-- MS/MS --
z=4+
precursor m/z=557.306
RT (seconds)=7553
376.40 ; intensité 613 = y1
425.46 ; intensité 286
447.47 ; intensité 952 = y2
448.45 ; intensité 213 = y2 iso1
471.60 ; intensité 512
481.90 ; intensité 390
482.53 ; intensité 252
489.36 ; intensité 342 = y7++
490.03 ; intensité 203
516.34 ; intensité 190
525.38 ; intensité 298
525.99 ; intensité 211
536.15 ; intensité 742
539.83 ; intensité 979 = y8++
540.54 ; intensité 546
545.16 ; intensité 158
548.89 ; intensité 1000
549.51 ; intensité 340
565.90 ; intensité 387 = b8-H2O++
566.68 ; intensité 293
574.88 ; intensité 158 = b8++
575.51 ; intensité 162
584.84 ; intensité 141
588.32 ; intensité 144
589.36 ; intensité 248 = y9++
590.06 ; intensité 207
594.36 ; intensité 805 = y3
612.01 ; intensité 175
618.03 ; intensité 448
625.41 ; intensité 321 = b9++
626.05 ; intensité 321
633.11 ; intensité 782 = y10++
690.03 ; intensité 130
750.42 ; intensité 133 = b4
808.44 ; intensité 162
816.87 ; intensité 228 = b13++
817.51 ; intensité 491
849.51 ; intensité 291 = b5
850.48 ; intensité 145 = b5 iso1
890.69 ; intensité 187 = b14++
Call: (tmt)-VYEEVLSVTPNDGFAK(tmt), probability 0.99
Matched intensity: 47%

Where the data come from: The biological source of the sample is Homo sapiens. The proteins had been digested by trypsin. Fragmentation: CID; instrument: Orbitrap Fusion Lumos. Low-resolution MS/MS; allow 0.5 m/z on fragment masses.